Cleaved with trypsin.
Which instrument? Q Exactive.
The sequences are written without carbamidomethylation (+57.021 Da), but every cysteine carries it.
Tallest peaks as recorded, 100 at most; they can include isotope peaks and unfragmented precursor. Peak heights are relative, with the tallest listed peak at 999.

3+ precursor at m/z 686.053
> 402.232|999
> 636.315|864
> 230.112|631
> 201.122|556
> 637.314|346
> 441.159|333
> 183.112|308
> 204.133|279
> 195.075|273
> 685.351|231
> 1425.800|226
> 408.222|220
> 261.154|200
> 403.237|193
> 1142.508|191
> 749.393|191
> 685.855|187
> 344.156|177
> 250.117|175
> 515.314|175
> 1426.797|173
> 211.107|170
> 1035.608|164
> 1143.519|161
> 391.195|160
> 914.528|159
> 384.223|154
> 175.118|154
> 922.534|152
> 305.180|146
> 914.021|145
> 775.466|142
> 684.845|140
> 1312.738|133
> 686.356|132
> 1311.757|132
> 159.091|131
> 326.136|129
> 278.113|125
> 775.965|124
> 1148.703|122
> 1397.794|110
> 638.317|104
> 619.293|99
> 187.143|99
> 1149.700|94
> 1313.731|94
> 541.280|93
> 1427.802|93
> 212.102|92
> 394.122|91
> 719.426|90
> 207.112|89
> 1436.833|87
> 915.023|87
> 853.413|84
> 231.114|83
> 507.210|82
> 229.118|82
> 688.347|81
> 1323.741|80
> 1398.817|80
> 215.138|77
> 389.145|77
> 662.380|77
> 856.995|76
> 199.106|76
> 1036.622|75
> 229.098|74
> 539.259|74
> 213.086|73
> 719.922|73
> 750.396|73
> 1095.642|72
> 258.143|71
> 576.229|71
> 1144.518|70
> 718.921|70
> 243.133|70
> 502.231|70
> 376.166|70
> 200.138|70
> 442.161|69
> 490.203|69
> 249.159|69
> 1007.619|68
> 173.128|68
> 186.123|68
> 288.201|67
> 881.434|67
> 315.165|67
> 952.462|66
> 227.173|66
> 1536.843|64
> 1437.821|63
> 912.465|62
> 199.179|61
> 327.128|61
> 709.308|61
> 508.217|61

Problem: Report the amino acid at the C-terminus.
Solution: Lysine, i.e. K.

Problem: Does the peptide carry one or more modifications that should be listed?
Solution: Negative.

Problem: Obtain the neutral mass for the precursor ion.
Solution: By the relation M = (m/z − 1.00728) × 3, M is 2055.137 Da.

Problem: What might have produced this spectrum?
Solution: TQNYLLEVDRPLVIPTGK
Match probability: 99%
Other contenders: nothing close

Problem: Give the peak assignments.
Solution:
402.232  y4
230.112  b2
204.133  y2
403.237  y4 M+1
344.156  b3
515.314  y5
391.195  internal NYL
914.528  y16(2+) M+1
384.223  y4-18
305.180  y3
914.021  y16(2+)
775.466  y14(2+)
775.965  y14(2+) M+1
212.102  b2-18
719.426  y13(2+) M+1
1436.833  y13
915.023  y16(2+) M+2
231.114  b2 M+1
507.210  b4
1323.741  y12
662.380  y12(2+)
856.995  y15(2+)
213.086  b2-17
719.922  y13(2+) M+2
1095.642  y10
718.921  y13(2+)
249.159  y5-18(2+)
186.123  y2-18
327.128  b3-17

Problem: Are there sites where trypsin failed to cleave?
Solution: No missed sites.

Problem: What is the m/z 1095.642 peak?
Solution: The peak at m/z 1095.642 is assigned to y10, which represents the last 10 residues (DRPLVIPTGK), charge 1+.

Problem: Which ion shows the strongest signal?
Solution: At m/z 402.232: y4, corresponding to the last 4 residues (PTGK), charge 1+.